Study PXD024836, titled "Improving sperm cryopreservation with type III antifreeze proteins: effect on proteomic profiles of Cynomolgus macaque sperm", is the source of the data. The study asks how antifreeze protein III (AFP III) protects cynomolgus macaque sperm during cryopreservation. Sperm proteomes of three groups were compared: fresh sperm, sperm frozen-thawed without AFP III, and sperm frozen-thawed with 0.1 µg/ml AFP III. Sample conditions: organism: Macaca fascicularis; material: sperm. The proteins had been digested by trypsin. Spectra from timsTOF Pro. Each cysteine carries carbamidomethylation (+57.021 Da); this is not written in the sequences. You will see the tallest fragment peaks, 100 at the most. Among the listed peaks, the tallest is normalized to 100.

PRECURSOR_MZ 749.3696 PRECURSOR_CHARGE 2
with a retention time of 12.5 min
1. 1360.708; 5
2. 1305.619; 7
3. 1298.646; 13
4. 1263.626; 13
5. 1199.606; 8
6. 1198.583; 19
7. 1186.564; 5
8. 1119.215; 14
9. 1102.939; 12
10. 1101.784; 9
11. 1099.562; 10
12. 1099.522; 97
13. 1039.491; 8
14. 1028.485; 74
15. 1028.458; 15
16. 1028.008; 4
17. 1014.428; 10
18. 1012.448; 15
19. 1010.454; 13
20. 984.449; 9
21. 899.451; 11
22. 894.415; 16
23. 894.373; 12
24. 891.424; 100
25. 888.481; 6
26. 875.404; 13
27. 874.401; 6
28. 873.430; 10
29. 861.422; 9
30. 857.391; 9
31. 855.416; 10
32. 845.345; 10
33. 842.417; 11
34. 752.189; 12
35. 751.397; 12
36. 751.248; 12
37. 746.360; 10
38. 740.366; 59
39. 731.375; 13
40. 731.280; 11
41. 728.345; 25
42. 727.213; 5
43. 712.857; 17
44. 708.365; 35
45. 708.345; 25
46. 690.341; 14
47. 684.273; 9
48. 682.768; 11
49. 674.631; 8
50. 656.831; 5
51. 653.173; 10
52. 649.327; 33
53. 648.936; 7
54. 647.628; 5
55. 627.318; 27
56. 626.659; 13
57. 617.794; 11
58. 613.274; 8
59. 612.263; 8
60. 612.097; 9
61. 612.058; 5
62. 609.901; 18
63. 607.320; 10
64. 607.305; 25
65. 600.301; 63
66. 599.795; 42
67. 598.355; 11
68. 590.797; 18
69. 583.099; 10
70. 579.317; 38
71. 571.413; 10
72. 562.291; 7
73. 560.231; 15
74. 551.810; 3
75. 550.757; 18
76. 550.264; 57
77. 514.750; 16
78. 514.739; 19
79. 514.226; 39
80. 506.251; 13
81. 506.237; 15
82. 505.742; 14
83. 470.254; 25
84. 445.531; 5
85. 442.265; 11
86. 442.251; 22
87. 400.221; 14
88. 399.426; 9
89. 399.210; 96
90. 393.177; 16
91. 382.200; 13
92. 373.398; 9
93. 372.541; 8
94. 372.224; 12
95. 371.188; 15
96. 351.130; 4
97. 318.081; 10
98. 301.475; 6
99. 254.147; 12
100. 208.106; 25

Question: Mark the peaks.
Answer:
- y3 +SHR, 399.210
- y4 +D, 514.226
- y5 +L, 627.318
- y7 +TY, 891.424
- y8 +H, 1028.485
- y8 2+, 514.750
- y10 +VA, 1198.583
- y10 2+, 599.795
- y11 2+ +V, 649.327
- b5, 470.254
- b6 +H, 607.320
- b7 +T, 708.365
- b10 +YLD, 1099.522
- b10 2+, 550.264
- b11 +S, 1186.564
- y7-H2O, 873.430
- y7-NH3, 874.401
- y8-H2O, 1010.454
- y8-H2O 2+, 505.742
- y8-NH3 2+, 506.237
- y10-H2O 2+, 590.797
- b7-H2O, 690.341
- b12-H2O, 1305.619
- a5, 442.265
- a6, 579.317
- parent-H2O 2+, 740.366

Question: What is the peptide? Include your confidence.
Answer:
#1 AEVVAHTYLDSHR	99%

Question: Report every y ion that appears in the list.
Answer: y3, y4, y5, y7, y8, y10 and y11.